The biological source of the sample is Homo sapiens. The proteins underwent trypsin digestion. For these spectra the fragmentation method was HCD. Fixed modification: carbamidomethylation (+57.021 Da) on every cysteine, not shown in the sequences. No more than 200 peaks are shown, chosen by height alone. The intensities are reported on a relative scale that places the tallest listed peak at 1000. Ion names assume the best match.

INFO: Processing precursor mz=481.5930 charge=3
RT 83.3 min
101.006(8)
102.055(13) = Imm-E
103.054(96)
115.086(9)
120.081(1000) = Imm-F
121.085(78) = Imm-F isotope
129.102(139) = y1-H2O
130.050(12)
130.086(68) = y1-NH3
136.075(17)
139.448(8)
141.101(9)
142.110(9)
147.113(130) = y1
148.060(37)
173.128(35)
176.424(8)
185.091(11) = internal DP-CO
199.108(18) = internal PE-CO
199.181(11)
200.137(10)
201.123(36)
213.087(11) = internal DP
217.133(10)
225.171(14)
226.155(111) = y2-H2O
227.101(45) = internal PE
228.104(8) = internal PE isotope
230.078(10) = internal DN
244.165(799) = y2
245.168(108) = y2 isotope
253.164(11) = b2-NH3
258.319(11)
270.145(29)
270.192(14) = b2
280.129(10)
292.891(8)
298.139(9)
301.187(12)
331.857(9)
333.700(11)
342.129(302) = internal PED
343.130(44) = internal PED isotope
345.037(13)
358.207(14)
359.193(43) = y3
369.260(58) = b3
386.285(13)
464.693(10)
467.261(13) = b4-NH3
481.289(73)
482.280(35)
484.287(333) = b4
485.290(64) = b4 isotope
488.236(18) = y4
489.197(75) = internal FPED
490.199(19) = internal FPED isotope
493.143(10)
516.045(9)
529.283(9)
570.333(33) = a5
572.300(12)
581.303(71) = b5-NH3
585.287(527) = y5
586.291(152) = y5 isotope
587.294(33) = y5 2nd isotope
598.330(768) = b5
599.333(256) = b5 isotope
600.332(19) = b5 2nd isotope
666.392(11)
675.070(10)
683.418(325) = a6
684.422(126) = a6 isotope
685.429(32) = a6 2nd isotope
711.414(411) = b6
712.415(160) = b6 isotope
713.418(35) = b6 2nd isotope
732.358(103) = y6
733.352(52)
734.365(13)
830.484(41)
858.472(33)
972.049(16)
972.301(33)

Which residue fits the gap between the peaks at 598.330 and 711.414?
The gap equals 113.084 and corresponds to leucine or isoleucine (L/I), which has a residue mass of 113.084.

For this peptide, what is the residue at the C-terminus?
Lysine, symbol K.

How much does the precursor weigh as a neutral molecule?
1441.757 Da, calculated as (m/z − 1.00728) × 3.

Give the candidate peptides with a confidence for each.
RLVDNIFPEDPK
Reliability: 99%

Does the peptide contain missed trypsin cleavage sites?
n = 1; after R1.